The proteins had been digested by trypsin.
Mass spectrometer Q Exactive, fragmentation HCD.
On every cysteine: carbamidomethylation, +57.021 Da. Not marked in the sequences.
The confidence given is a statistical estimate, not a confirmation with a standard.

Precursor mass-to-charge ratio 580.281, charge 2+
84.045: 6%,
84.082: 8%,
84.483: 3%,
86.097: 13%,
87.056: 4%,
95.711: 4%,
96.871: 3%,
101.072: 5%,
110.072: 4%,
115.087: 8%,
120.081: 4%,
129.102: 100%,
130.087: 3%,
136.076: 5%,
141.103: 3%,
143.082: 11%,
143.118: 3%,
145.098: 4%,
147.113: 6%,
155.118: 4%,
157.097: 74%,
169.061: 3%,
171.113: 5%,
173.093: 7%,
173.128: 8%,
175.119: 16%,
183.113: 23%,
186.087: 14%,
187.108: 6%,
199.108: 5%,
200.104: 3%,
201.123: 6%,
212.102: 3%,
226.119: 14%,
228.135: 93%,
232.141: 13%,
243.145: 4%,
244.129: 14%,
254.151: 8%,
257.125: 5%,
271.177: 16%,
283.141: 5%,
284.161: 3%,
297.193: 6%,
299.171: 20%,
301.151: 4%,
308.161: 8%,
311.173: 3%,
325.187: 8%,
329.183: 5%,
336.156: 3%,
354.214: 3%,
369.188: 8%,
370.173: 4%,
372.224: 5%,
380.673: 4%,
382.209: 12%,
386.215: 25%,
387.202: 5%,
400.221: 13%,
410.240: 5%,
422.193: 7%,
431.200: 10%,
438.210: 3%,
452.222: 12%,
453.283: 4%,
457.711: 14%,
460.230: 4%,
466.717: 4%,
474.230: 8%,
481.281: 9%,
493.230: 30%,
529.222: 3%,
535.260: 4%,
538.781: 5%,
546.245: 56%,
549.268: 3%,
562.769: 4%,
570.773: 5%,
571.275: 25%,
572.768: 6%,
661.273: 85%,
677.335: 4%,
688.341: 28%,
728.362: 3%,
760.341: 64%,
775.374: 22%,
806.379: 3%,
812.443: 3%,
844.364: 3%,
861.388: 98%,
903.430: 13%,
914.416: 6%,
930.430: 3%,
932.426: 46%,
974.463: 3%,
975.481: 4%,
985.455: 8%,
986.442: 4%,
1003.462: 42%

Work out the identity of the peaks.
- 175.119: y1
- 386.215: y3
- 546.245: y4
- 661.273: y5
- 760.341: y6
- 380.673: y6 2+
- 861.388: y7
- 431.200: y7 2+
- 932.426: y8
- 466.717: y8 2+
- 1003.462: y9
- 157.097: b2
- 228.135: b3
- 299.171: b4
- 400.221: b5
- 369.188: y3-NH3
- 529.222: y4-NH3
- 844.364: y7-NH3
- 422.193: y7-H2O 2+
- 914.416: y8-H2O
- 457.711: y8-H2O 2+
- 986.442: y9-NH3
- 493.230: y9-H2O 2+
- 382.209: b5-H2O
- 481.281: b6-H2O
- 129.102: a2
- 271.177: a4
- 372.224: a5
- 571.275: parent-H2O 2+
- 115.087: AA-CO internal
- 143.082: AA internal
- 143.118: VA-CO internal
- 145.098: AT-CO internal
- 171.113: VA internal
- 173.093: AT internal
- 173.128: TV-CO internal
- 183.113: TV-H2O internal
- 201.123: TV internal
- 212.102: PN internal
- 226.119: AAT-H2O internal
- 244.129: AAT internal
- 87.056: immonium N

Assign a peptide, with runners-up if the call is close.
GVAATVDCPNR
Est. probability: 99%

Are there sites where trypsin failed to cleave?
It has none.

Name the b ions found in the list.
b2, b3, b4 and b5.

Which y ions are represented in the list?
y1, y3, y4, y5, y6, y7, y8 and y9.

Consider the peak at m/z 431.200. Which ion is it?
m/z 431.200 is y7 2+: the last 7 residues (TVDCPNR), charge 2+.